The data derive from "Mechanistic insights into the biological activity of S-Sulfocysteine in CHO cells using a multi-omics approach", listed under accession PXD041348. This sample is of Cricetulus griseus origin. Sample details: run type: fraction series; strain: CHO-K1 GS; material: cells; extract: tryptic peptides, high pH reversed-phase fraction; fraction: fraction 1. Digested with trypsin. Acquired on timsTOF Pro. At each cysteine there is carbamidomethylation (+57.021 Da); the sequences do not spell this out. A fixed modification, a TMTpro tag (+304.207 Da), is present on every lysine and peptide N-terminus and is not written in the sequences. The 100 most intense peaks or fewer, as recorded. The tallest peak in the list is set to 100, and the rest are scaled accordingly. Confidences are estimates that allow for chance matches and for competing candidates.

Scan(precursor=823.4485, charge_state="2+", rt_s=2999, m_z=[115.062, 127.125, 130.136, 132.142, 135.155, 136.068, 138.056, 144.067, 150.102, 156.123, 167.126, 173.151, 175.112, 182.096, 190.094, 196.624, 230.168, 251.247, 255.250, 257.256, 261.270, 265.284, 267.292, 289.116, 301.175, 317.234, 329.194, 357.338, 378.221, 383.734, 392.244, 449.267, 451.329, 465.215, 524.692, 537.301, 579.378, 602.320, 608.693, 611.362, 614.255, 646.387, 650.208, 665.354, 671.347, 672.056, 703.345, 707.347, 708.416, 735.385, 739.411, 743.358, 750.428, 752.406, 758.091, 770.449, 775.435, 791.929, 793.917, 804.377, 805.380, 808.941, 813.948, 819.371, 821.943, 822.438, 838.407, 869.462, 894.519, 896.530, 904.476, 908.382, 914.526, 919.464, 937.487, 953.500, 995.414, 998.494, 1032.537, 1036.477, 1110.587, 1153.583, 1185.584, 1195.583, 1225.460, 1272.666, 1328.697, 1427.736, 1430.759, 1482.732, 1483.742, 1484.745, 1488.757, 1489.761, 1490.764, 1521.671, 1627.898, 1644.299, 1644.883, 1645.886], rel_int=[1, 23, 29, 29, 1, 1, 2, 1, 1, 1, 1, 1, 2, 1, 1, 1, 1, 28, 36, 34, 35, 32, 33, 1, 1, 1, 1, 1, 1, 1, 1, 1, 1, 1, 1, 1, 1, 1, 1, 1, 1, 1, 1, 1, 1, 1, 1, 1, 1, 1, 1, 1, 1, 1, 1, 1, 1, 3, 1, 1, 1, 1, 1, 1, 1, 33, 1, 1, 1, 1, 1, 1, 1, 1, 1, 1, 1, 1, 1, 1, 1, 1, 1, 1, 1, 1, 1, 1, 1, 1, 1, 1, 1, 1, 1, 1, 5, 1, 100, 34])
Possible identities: {"SGSESSVEQK": "about even"}
Measured neutral mass: 1644.882 Da
Interpreted peaks: 127.125 -> reporter | 130.136 -> reporter | 132.142 -> reporter | 135.155 -> reporter | 392.244 -> b1 | 449.267 -> b2 | 579.378 -> y2 | 665.354 -> b4 | 708.416 -> y3 | 894.519 -> y5 | 1110.587 -> y7 | 1195.583 -> b9 | 1645.886 -> p